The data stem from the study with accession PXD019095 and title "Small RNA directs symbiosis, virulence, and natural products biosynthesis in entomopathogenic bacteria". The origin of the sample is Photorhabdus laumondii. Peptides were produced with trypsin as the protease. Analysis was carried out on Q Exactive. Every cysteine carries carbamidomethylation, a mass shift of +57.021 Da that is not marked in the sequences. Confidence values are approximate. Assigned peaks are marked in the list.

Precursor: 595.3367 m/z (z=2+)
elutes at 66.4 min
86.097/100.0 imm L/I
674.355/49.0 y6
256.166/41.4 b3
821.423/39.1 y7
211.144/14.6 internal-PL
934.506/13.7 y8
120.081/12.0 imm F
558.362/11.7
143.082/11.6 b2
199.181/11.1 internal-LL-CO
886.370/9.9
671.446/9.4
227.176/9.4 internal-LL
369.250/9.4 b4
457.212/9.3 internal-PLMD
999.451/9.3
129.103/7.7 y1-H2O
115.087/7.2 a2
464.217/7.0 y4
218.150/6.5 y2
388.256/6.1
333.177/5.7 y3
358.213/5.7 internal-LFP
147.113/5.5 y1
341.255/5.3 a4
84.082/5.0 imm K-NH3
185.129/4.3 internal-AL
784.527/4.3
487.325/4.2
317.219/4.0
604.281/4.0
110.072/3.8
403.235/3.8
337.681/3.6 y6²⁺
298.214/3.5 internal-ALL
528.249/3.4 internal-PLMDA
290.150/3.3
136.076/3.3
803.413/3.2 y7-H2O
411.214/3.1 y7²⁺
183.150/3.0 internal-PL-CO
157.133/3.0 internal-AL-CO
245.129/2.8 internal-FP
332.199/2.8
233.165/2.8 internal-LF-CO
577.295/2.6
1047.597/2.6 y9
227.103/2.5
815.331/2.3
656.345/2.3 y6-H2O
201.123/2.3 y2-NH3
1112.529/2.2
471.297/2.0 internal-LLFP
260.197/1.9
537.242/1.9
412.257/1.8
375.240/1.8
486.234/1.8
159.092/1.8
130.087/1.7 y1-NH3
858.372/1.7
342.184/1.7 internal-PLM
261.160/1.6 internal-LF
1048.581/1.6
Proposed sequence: AALLFPLMDAK
How sure: confident
Mods: none
Formula: C56H92N12O14S
Calculated monoisotopic mass: 1188.6577 Da
Precursor error: +1.0 ppm
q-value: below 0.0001
Precursor neutral mass: 1188.659 Da